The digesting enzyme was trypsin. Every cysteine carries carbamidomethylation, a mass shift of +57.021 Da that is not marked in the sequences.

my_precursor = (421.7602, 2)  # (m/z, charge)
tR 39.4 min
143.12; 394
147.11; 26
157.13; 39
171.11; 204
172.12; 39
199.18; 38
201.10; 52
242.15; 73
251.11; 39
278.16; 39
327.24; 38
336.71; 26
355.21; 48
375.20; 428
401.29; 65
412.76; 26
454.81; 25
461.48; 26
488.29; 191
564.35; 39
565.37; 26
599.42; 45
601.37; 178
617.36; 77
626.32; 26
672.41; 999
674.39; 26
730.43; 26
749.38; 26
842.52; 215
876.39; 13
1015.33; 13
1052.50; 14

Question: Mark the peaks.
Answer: y6 at 672.41; y3 at 375.20; a2 at 143.12; prec at 842.52; b2 at 171.11; y4 at 488.29; y5 at 601.37; b3 at 242.15; b2 iso1 at 172.12; y2 at 278.16; y1 at 147.11; y6 2+ at 336.71; prec-H2O 2+ at 412.76; b6 at 565.37

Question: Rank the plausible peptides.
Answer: GIAIIPMK
Estimated confidence: 99%

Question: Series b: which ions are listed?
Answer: b2, b3 and b6.